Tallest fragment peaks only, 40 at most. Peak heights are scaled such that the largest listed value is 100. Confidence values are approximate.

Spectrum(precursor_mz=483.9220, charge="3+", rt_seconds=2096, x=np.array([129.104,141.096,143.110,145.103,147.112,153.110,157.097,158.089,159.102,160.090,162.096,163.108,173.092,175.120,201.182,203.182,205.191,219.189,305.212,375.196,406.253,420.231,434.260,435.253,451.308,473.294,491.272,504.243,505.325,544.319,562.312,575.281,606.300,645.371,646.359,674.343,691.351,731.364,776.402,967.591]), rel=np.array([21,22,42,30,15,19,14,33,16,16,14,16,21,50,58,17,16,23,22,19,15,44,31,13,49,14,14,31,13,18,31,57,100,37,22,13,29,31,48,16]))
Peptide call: (+304.21)-DADIGVAEAER
Posterior probability: 99%
Chemical formula: C53[13C]7H100N17[15N]O23
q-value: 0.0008
Source protein: Flotillin-2 (FLOT2, Q14254)
Protein positions: 178-188
Taxon: Homo sapiens
Labelled peaks: 158.089 y1-NH3 | 175.120 y1 | 305.212 whole tag | 375.196 y3 | 420.231 b1 | 491.272 b2 | 504.243 y4 | 575.281 y5 | 606.300 b3 | 674.343 y6 | 731.364 y7 | 776.402 b5

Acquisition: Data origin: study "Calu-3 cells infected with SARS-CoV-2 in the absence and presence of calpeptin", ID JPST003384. Biological source: Homo sapiens. Sample details: strain: Calu-3; material: cells. Digestion of the proteins employed trypsin. Recorded on TripleTOF 5600.